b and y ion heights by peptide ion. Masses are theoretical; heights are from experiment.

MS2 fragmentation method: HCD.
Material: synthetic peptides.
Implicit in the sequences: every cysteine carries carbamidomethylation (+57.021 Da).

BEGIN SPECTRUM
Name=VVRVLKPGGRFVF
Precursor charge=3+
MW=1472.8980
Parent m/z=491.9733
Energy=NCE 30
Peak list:
166.0863,210 <y1>
199.1441,20 <b2>
348.2500,40 <b6++>
355.2452,60 <b3>
390.2136,999 <y7++>
396.7763,110 <b7++>
454.2610,20 <y8++>
454.3136,80 <b4>
567.3977,340 <b5>
605.3826,20 <b11++>
625.3456,50 <y5>
638.3879,30 <y11++>
654.9168,60 <b12++>
682.3671,290 <y6>
687.9221,40 <y12++>
695.4927,579 <b6>
779.4199,609 <y7>
907.5148,10 <y8>
END SPECTRUM

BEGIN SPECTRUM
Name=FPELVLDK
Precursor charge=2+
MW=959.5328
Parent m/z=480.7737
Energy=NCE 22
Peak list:
147.1128,40 <y1>
245.1284,100 <b2>
262.1397,30 <y2>
374.1711,30 <b3>
375.2238,30 <y3>
407.2395,999 <y7++>
474.2922,40 <y4>
487.2551,20 <b4>
586.3235,20 <b5>
587.3763,60 <y5>
699.4076,20 <b6>
716.4189,220 <y6>
813.4716,200 <y7>
END SPECTRUM

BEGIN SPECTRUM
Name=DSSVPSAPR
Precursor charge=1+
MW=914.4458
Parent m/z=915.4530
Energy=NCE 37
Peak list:
175.1190,156 <y1>
203.0663,36 <b2>
272.1717,361 <y2>
290.0983,169 <b3>
343.2088,132 <y3>
389.1667,84 <b4>
430.2408,36 <y4>
486.2195,12 <b5>
527.2936,373 <y5>
626.3621,72 <y6>
713.3940,48 <y7>
800.4261,999 <y8>
END SPECTRUM

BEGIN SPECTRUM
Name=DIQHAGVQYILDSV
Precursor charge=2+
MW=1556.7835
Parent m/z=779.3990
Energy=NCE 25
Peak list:
118.0863,50 <y1>
205.1183,599 <y2>
229.1183,140 <b2>
320.1452,280 <y3>
357.1768,20 <b3>
425.2143,120 <b8++>
433.2293,330 <y4>
494.2358,60 <b4>
506.7460,929 <b9++>
546.3134,120 <y5>
563.2880,759 <b10++>
565.2729,110 <b5>
619.8300,250 <b11++>
622.2944,60 <b6>
665.3435,20 <y12++>
677.3435,200 <b12++>
709.3767,80 <y6>
720.8595,300 <b13++>
721.3628,440 <b7>
837.4352,40 <y7>
849.4213,490 <b8>
1012.4847,859 <b9>
1125.5687,999 <b10>
1201.6212,20 <y11>
1238.6528,380 <b11>
1353.6797,190 <b12>
END SPECTRUM

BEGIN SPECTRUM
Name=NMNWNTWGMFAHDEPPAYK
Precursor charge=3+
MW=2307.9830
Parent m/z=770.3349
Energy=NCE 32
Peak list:
147.1128,250 <y1>
246.0907,749 <b2>
310.1761,300 <y2>
360.1336,330 <b3>
381.2133,60 <y3>
478.2660,190 <y4>
478.7273,140 <y8++>
514.2458,80 <y9++>
546.2130,90 <b4>
575.3188,999 <y5>
587.7800,80 <y10++>
653.3002,70 <y11++>
660.2559,20 <b5>
681.8110,270 <y12++>
704.3614,170 <y6>
774.8506,280 <y13++>
819.3883,220 <y7>
825.3745,260 <y14++>
882.3959,270 <y15++>
956.4472,230 <y8>
975.4356,160 <y16++>
1027.4844,180 <y9>
1032.4570,140 <y17++>
1174.5527,160 <y10>
1305.5933,60 <y11>
1362.6147,200 <y12>
1490.6093,30 <b12>
1548.6940,50 <y13>
END SPECTRUM